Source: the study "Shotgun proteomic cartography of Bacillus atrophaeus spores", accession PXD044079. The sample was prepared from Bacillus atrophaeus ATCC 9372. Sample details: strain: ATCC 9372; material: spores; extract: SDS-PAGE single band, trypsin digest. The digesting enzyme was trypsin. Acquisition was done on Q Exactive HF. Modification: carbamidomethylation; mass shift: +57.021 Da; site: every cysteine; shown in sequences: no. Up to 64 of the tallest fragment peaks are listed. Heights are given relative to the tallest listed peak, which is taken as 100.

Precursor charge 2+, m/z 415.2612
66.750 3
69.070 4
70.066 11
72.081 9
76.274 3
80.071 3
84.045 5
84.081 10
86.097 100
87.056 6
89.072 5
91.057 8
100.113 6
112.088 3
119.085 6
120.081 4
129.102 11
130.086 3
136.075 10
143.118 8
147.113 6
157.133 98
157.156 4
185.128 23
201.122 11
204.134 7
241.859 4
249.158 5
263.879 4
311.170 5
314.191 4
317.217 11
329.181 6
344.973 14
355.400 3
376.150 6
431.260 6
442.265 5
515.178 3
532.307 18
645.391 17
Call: AILTNLGK
How sure: near certain
Other candidates: n/a
Precursor mass error: +1.1 ppm
Intensity explained: 71%
Backbone bonds with an ion: 6 of 7
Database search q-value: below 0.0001
From protein: Zinc metalloprotease (BATR1942_06080, A0ABN3Z993)
Residues: 308-315
Protein's organism: Bacillus atrophaeus
Order not fixed by the main ion series: A1-I2
Peak annotations:
| m/z | ion |
|---|---|
| 147.113 | y1 |
| 204.134 | y2 |
| 317.217 | y3 |
| 431.260 | y4 |
| 532.307 | y5 |
| 645.391 | y6 |
| 185.128 | b2 |
| 129.102 | y1-H2O |
| 130.086 | y1-NH3 |
| 314.191 | y6-H2O²⁺ |
| 157.133 | a2 |
| 311.170 | int. LTN-H2O |
| 329.181 | int. LTN |
| 442.265 | int. ILTN |
| 84.081 | imm. K-NH3 |
| 86.097 | imm. L/I |
| 87.056 | imm. N |